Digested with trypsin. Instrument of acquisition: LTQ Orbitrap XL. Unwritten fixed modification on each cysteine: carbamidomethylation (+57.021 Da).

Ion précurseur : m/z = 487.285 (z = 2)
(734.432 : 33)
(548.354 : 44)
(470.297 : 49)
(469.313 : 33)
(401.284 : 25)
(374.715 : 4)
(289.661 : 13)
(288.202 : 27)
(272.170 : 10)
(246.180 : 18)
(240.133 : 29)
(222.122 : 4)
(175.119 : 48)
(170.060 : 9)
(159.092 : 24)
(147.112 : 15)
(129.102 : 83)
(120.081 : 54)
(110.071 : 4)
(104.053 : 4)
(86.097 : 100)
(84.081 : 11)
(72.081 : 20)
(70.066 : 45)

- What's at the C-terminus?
  It is arginine (R).

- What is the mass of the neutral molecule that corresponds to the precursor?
  972.555 Da, from (m/z − 1.00728) × 2.

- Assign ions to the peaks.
  y1+ +R	175.119
y2+ +L	288.202
y3+ +L	401.284
y4+ +F	548.354
y5+ +W	734.432
b2+ +[Gln->pyro-Glu]-QK	240.133
b2-H2O+	222.122
immonium K-NH3	84.081
immonium L/I	86.097
immonium F	120.081
immonium W	159.092

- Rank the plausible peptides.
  {"[Gln->pyro-Glu]-QKWFLLR": "almost certain"}

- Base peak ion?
  The peak at m/z 86.097 is assigned to immonium L/I, which represents the immonium ion of leucine or isoleucine.

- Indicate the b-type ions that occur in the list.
  b2.